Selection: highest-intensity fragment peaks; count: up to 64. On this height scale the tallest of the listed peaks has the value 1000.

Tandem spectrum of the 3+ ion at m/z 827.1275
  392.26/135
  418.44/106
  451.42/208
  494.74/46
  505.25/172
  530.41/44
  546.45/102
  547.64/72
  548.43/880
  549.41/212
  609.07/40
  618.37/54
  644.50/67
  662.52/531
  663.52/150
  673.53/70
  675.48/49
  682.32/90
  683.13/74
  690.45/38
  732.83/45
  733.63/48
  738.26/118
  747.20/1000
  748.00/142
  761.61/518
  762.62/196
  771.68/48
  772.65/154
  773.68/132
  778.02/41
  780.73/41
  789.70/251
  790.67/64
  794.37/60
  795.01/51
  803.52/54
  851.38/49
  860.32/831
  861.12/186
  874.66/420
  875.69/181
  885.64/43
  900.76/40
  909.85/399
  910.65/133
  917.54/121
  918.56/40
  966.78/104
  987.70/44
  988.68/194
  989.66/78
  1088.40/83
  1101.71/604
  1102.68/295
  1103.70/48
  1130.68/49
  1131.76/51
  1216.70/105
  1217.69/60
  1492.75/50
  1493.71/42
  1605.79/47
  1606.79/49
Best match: [iTRAQ8plex]-LQEQNAIDM[Oxidation]EIIVNPK[iTRAQ8plex]
Probability correct: 99%
Other possibilities: none found
Mods: an iTRAQ 8-plex tag on the N-terminus, oxidation on M9 and an iTRAQ 8-plex tag on K16 | Theoretical neutral mass: 2478.3613 Da | Mass error: -0.3 ppm | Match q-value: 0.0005 | Measured neutral mass: 2478.361 Da
Ion assignments:
y1 451.42
y2 548.43
y3 662.52
y4 761.61
y5 874.66
y6 987.70
b1 418.44
b2 546.45
b3 675.48
b4 803.52
b5 917.54
b6 988.68
b7 1101.71
b8 1216.70
b8(2+) 609.07
b9(2+) 682.32
b10 1492.75
b10(2+) 747.20
b11 1605.79
b12(2+) 860.32
b13(2+) 909.85
b14(2+) 966.78
y2-H2O 530.41
y3-H2O 644.50
b9-H2O(2+) 673.53
y2 M+1 549.41
y3 M+1 663.52
y4 M+1 762.62
y5 M+1 875.69
b5 M+1 918.56
b6 M+1 989.66
b7 M+1 1102.68
b8 M+1 1217.69
b10 M+1 1493.71
b11 M+1 1606.79

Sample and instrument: Source species: Rattus rattus. Recorded for this sample: material: INS-1E insulinoma cells; strain: INS-1E. Digestion protease: trypsin. Spectra were recorded on LTQ Orbitrap Velos using CID fragmentation. Fragment masses are of low resolution, good to about 0.5 m/z.